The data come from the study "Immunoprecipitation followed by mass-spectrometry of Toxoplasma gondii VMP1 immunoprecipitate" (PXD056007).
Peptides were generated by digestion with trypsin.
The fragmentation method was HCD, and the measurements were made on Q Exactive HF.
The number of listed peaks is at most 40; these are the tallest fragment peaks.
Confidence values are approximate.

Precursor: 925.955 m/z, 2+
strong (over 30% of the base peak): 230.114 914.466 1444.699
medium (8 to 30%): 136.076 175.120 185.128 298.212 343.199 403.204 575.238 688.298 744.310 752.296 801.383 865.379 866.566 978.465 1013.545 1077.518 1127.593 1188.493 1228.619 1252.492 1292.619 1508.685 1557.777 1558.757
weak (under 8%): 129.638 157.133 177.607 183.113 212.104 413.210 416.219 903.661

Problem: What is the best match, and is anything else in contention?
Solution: TQISETNVILSM[+15.9949]DNNR (90%)

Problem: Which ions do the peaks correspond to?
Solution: {"175.120": "y(1)", "403.204": "y(3)", "752.296": "y(6)", "865.379": "y(7)", "978.465": "y(8)", "1077.518": "y(9)", "1292.619": "y(11)", "1508.685": "y(13)", "230.114": "b(2)", "343.199": "b(3)", "688.298": "y(6)-CH4SO", "801.383": "y(7)-CH4SO", "914.466": "y(8)-CH4SO", "1228.619": "y(11)-CH4SO", "1444.699": "y(13)-CH4SO", "1557.777": "y(14)-CH4SO", "212.104": "b(2)-H2O", "413.210": "b(4)-NH3"}

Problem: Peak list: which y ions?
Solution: y1, y3, y6, y7, y8, y9, y11 and y13.